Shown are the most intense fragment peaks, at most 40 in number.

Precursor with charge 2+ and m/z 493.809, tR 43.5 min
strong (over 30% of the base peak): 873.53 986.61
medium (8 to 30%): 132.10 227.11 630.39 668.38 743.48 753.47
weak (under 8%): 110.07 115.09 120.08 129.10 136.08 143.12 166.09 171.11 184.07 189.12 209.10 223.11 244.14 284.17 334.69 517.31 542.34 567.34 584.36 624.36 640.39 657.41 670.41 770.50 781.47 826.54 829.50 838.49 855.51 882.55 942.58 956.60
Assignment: SRIARTLGL
Posterior probability: 99%
Not ruled out: none found
PTMs: none; Formula: C42H79N15O12; Calculated mass: 985.6033 Da; Intensity explained: 57%; Bond coverage: 5 of 8; From protein: PHD and RING finger domain-containing protein 1 (PHRF1, Q9P1Y6); Protein positions: 391-399; Protein's organism: Homo sapiens; Observed mass: 985.603 Da; Stretches of unproven order: S1-R2, A4-R5, T6-L7
Peak identities: [(986.61, "prec+"), (743.48, "y7+"), (630.39, "y6+"), (668.38, "b6-NH3+"), (227.11, "b2-NH3+"), (132.10, "y1+"), (189.12, "y2+"), (838.49, "b8-NH3+"), (567.34, "b5-NH3+"), (855.51, "b8+"), (584.36, "b5+"), (882.55, "y8-NH3+"), (781.47, "b7-NH3+"), (284.17, "b5-NH3++"), (244.14, "b2+"), (334.69, "b6-NH3++"), (171.11, "y2-H2O+")]

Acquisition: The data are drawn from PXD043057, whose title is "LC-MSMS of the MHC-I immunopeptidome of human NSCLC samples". The sample was obtained from Homo sapiens. The sample: material: lung tumor tissue; clinical group: non-small cell lung carcinoma; extract: MHC class I immunoprecipitation (W6/32), eluted peptides. Sample preparation did not include digestion with a protease. Measurements were performed with orbitrap as the instrument.